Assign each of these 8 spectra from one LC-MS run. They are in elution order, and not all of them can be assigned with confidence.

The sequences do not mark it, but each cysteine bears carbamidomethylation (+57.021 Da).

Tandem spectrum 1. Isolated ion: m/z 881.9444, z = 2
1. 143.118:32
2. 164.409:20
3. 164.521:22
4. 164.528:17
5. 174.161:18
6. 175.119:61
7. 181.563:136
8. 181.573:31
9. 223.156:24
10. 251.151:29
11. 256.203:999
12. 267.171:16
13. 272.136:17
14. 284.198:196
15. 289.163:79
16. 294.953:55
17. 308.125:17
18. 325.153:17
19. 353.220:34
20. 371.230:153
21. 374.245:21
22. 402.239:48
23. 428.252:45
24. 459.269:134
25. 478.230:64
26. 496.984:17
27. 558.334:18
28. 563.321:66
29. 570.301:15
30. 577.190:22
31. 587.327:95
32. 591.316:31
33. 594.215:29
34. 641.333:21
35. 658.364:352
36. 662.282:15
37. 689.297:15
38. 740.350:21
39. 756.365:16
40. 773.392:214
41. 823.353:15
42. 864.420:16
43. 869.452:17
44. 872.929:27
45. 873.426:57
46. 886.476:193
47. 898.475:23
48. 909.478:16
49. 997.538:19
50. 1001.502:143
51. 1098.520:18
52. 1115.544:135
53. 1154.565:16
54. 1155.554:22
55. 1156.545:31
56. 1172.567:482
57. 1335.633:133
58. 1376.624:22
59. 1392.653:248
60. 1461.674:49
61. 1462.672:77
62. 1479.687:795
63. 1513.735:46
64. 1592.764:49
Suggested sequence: K[Acetyl]ISGYGNDLDAQK[Acetyl]NR
P(correct): 90%
Matched peaks:
  175.119 y1
  289.163 y2
  459.269 y3
  587.327 y4
  658.364 y5
  773.392 y6
  886.476 y7
  1001.502 y8
  1115.544 y9
  1172.567 y10
  1335.633 y11
  1392.653 y12
  1479.687 y13
  740.350 y13(2+)
  1592.764 y14
  284.198 b2
  371.230 b3
  428.252 b4
  591.316 b5
  272.136 y2-NH3
  570.301 y4-NH3
  641.333 y5-NH3
  756.365 y6-NH3
  869.452 y7-NH3
  1098.520 y9-NH3
  1154.565 y10-H2O
  1461.674 y13-H2O
  1462.672 y13-NH3
  267.171 b2-NH3
  353.220 b3-H2O
  143.118 a1
  256.203 a2
  563.321 a5
  872.929 p-H2O(2+)
  873.426 p-NH3(2+)
  308.125 int. SGY

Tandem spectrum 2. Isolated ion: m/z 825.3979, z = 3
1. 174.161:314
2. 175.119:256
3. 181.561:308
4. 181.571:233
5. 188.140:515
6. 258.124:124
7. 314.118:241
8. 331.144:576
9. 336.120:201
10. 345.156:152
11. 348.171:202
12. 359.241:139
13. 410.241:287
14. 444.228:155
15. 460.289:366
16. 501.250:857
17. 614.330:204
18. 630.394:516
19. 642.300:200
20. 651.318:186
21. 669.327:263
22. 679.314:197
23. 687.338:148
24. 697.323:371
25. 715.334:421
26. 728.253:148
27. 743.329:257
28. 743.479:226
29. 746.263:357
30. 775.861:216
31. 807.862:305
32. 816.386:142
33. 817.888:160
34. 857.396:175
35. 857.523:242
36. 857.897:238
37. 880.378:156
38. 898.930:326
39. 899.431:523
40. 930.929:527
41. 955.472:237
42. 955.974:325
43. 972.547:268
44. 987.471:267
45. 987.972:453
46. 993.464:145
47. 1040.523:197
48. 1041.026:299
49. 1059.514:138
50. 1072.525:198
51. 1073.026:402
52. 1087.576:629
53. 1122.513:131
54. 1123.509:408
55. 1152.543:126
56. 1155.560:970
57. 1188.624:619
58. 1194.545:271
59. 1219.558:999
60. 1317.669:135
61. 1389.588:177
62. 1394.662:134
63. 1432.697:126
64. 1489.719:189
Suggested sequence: K[Acetyl]CK[Acetyl]IFVGNSHPELGNM[Oxidation]VCQR
P(correct): 90%
Matched peaks:
  175.119 y1
  880.378 y7
  993.464 y8
  1122.513 y9
  1219.558 y10
  807.862 y14(2+)
  857.396 y15(2+)
  930.929 y16(2+)
  987.471 y17(2+)
  1072.525 y18(2+)
  1152.543 y19(2+)
  331.144 b2
  501.250 b3
  614.330 b4
  1155.560 y10-CH4SO
  775.861 y14-CH4SO(2+)
  898.930 y16-CH4SO(2+)
  955.472 y17-CH4SO(2+)
  1040.523 y18-CH4SO(2+)
  314.118 b2-NH3
  444.228 int. CK[Acetyl]I
  857.897 y15(2+) M+1
  899.431 y16-CH4SO(2+) M+1
  955.974 y17-CH4SO(2+) M+1
  987.972 y17(2+) M+1
  1041.026 y18-CH4SO(2+) M+1
  1073.026 y18(2+) M+1

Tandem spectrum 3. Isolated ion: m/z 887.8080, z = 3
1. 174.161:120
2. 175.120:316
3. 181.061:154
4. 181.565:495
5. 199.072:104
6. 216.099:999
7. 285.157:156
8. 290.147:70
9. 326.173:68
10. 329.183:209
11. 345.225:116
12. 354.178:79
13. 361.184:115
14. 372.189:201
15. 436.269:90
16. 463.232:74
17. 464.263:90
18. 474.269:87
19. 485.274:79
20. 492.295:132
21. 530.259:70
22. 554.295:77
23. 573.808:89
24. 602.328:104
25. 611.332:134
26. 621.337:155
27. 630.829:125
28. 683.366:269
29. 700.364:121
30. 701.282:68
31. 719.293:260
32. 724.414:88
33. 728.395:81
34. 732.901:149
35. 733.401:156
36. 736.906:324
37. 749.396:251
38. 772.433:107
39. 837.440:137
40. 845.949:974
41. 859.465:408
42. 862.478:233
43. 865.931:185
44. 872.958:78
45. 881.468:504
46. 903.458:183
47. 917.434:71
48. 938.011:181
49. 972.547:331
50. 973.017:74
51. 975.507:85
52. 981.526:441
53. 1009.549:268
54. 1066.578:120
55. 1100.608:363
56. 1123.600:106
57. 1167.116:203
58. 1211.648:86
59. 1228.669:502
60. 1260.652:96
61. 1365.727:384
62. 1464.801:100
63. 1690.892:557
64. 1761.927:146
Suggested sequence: SQLSNK[Acetyl]SLAPEVHQQISK[Acetyl]QLADR
P(correct): 90%
Matched peaks:
  175.120 y1
  290.147 y2
  361.184 y3
  474.269 y4
  602.328 y5
  772.433 y6
  859.465 y7
  972.547 y8
  1100.608 y9
  1228.669 y10
  1365.727 y11
  683.366 y11(2+)
  1464.801 y12
  732.901 y12(2+)
  1690.892 y14
  845.949 y14(2+)
  1761.927 y15
  881.468 y15(2+)
  938.011 y16(2+)
  981.526 y17(2+)
  1066.578 y18(2+)
  1123.600 y19(2+)
  1167.116 y20(2+)
  216.099 b2
  329.183 b3
  530.259 b5
  700.364 b6
  1211.648 y10-NH3
  837.440 y14-NH3(2+)
  872.958 y15-NH3(2+)
  973.017 y17-NH3(2+)
  199.072 b2-NH3
  285.157 int. NK[Acetyl]
  326.173 int. PEV
  354.178 int. SNK[Acetyl]-H2O
  372.189 int. SNK[Acetyl]
  463.232 int. PEVH
  485.274 int. LSNK[Acetyl]
  733.401 y12(2+) M+1

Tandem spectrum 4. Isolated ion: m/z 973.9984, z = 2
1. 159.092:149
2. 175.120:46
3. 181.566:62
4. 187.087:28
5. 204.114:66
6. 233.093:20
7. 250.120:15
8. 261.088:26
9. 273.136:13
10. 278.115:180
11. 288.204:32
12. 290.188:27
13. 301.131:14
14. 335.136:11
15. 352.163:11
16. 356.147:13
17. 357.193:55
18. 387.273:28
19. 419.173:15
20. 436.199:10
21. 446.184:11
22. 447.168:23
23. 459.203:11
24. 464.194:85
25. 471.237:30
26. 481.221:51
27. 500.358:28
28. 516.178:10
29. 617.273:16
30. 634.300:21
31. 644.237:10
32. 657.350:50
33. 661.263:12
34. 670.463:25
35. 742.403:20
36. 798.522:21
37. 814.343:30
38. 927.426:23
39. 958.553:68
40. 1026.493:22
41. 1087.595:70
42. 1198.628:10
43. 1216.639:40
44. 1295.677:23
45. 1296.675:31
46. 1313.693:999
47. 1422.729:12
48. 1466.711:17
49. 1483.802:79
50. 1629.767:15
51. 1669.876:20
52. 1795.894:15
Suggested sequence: YNWK[Acetyl]PEECQK[Acetyl]LVLR
P(correct): 90%
Matched peaks:
  175.120 y1
  288.204 y2
  387.273 y3
  500.358 y4
  670.463 y5
  798.522 y6
  958.553 y7
  1087.595 y8
  1216.639 y9
  1313.693 y10
  657.350 y10(2+)
  1483.802 y11
  742.403 y11(2+)
  1669.876 y12
  278.115 b2
  464.194 b3
  634.300 b4
  1198.628 y9-H2O
  1295.677 y10-H2O
  1296.675 y10-NH3
  261.088 b2-NH3
  446.184 b3-H2O
  447.168 b3-NH3
  617.273 b4-NH3
  250.120 a2
  436.199 a3
  273.136 int. NW-CO
  301.131 int. NW
  356.147 int. PEE
  357.193 int. WK[Acetyl]
  459.203 int. CQK[Acetyl]
  471.237 int. NWK[Acetyl]
  516.178 int. PEEC
  644.237 int. PEECQ
  814.343 int. PEECQK[Acetyl]
  159.092 imm W

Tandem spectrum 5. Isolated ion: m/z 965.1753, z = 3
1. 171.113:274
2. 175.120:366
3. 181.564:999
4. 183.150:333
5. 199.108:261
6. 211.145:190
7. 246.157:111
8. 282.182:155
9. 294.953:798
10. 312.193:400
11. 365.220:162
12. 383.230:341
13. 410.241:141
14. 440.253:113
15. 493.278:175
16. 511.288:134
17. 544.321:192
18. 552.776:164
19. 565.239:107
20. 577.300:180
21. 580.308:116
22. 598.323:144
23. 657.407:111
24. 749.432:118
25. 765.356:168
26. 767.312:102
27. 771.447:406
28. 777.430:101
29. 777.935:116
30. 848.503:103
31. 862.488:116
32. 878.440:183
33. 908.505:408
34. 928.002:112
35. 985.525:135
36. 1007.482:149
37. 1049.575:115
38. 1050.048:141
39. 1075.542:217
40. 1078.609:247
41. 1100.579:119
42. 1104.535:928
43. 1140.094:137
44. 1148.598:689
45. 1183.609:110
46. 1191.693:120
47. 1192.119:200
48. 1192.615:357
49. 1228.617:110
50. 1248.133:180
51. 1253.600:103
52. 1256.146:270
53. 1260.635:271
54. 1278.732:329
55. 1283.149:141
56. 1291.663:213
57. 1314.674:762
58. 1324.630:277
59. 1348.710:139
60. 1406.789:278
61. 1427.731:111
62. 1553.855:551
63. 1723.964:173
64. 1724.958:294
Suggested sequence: TPIAGASPTENMGIFQSLK[Acetyl]HNIQK[Acetyl]AR
P(correct): 90%
Matched peaks:
  175.120 y1
  246.157 y2
  544.321 y4
  657.407 y5
  771.447 y6
  908.505 y7
  1078.609 y8
  1191.693 y9
  1278.732 y10
  1406.789 y11
  1553.855 y12
  777.430 y12(2+)
  1723.964 y14
  862.488 y14(2+)
  928.002 y15(2+)
  1148.598 y19(2+)
  1192.119 y20(2+)
  1256.146 y22(2+)
  1291.663 y23(2+)
  199.108 b2
  312.193 b3
  383.230 b4
  440.253 b5
  511.288 b6
  598.323 b7
  1140.094 y19-NH3(2+)
  1183.609 y20-NH3(2+)
  1283.149 y23-NH3(2+)
  365.220 b4-H2O
  493.278 b6-H2O
  580.308 b7-H2O
  171.113 a2
  183.150 int. PI-CO
  211.145 int. PI
  282.182 int. PIA
  410.241 int. PIAGA
  777.935 y12(2+) M+1
  1192.615 y20(2+) M+1
  1724.958 y14 M+1

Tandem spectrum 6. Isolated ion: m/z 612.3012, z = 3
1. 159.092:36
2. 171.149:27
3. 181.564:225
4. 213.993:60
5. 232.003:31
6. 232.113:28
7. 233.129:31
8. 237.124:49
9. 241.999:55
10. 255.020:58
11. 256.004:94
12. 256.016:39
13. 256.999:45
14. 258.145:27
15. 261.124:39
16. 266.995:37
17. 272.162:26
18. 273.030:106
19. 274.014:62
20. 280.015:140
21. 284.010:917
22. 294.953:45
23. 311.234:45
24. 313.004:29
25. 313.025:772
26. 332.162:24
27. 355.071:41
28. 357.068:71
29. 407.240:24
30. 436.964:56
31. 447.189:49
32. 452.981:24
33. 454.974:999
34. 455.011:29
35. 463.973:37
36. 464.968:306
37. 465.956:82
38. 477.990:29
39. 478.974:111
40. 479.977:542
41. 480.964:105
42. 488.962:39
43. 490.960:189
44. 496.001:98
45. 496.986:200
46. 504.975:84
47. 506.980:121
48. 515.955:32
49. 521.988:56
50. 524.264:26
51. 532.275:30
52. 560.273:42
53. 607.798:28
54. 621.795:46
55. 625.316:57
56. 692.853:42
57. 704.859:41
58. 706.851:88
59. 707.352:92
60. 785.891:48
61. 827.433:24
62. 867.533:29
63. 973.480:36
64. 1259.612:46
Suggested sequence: YPADIM[Oxidation]EK[Acetyl]VHK[Acetyl]WFA
P(correct): 40%
Next best: none of these (60%)
Matched peaks:
  237.124 y2
  261.124 b2
  332.162 b3
  447.189 b4
  560.273 b5
  621.795 b10(2+)
  706.851 b11(2+)
  233.129 a2
  532.275 a5
  159.092 imm W
  707.352 b11(2+) M+1

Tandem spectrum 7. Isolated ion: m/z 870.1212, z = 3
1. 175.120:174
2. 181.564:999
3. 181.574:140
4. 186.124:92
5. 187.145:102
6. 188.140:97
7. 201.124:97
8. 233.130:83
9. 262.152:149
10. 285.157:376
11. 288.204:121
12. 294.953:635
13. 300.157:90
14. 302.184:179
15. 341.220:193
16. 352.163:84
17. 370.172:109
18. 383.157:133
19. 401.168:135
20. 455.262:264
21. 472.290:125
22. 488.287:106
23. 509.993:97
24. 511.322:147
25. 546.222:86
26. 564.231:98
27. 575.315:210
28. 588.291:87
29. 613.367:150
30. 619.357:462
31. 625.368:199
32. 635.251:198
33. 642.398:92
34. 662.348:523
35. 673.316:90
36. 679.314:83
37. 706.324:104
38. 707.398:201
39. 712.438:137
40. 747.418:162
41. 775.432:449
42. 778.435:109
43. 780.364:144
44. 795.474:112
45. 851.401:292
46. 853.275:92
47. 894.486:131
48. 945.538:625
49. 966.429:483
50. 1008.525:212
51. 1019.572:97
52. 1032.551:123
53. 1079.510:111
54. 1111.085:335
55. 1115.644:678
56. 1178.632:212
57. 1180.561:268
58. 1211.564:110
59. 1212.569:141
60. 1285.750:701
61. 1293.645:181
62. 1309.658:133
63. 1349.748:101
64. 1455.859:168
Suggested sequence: TAGSAPPVDYTSLK[Acetyl]K[Acetyl]NFQPFLSR
P(correct): 30%
Next best: none of these (70%)
Matched peaks:
  175.120 y1
  262.152 y2
  619.357 y5
  747.418 y6
  894.486 y7
  1008.525 y8
  1178.632 y9
  1111.085 y18(2+)
  370.172 b5-H2O

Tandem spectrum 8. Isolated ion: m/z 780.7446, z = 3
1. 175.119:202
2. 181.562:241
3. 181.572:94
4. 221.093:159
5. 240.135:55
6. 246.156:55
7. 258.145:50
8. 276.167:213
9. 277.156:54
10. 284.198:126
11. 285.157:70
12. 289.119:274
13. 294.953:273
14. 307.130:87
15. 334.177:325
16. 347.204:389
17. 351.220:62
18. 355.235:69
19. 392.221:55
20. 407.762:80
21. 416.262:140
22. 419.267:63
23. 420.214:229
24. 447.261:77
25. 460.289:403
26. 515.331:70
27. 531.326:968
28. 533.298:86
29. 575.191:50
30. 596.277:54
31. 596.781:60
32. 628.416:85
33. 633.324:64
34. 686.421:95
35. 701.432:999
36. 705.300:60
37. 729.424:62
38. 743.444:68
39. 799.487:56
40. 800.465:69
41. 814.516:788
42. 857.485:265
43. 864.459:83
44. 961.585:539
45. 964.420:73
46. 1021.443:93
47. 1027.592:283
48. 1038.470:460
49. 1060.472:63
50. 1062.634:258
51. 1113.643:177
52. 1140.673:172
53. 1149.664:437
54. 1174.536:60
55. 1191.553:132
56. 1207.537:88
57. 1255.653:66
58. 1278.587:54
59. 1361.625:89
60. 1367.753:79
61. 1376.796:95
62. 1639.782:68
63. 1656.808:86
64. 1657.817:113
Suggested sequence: YGLLGENGCGK[Acetyl]STFLK[Acetyl]ALATR
P(correct): 90%
Matched peaks:
  175.119 y1
  276.167 y2
  347.204 y3
  460.289 y4
  531.326 y5
  701.432 y6
  351.220 y6(2+)
  814.516 y7
  407.762 y7(2+)
  961.585 y8
  1062.634 y9
  1149.664 y10
  1376.796 y12
  221.093 b2
  334.177 b3
  447.261 b4
  633.324 b6
  964.420 b9
  1021.443 b10
  1191.553 b11
  596.277 b11(2+)
  1278.587 b12
  1639.782 b15
  1361.625 b13-H2O
  419.267 a4
  240.135 int. K[Acetyl]S-H2O
  258.145 int. K[Acetyl]S
  284.198 int. LK[Acetyl]
  355.235 int. LK[Acetyl]A
  596.781 b11(2+) M+1

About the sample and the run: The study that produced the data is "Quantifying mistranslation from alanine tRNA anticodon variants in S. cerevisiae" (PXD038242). Taxon: Saccharomyces cerevisiae. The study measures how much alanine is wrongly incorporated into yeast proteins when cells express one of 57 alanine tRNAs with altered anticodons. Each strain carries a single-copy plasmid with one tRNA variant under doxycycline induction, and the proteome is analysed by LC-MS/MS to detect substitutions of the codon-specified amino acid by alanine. Conditions of this sample: material: cells; medium: medium lacking leucine and uracil. The proteins had been digested by trypsin. The peptide ions were fragmented by HCD; the mass spectrometer was Orbitrap Eclipse.